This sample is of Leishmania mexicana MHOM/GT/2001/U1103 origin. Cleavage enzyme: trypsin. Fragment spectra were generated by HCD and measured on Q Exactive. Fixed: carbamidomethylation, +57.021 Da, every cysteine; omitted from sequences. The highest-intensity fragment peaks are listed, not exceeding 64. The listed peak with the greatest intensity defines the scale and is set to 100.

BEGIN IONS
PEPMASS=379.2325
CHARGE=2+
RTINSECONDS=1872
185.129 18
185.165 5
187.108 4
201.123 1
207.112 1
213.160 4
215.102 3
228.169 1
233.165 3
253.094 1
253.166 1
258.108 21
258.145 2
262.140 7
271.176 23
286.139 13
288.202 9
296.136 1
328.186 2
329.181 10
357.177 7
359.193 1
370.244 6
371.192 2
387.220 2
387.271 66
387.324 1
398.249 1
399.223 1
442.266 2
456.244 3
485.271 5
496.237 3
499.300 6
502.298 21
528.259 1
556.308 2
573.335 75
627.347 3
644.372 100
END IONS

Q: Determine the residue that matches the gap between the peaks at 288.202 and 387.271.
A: The separation is 99.069, consistent with valine (V) at residue mass 99.068.

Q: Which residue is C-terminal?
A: The residue is arginine (R).

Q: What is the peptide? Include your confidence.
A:
#1 IAADVLR (99%)

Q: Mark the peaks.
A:
y2+	288.202
y3+	387.271
y4+	502.298
y5+	573.335
y6+	644.372
b2+	185.129
b4+	371.192
y2-NH3+	271.176
y3-NH3+	370.244
y4-NH3+	485.271
y5-NH3+	556.308
y6-NH3+	627.347
a3+	228.169
internal VL-CO	185.165
internal DV-CO	187.108
internal VL	213.160
internal DV	215.102
internal AAD	258.108
internal ADV	286.139
internal DVL	328.186
internal AADV	357.177
internal ADVL	399.223

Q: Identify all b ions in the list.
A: b2 and b4.

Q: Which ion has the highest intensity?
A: The peak at m/z 644.372 comes from y6+, that is, the last 6 residues (AADVLR), charge 1+.

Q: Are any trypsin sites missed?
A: Zero missed sites.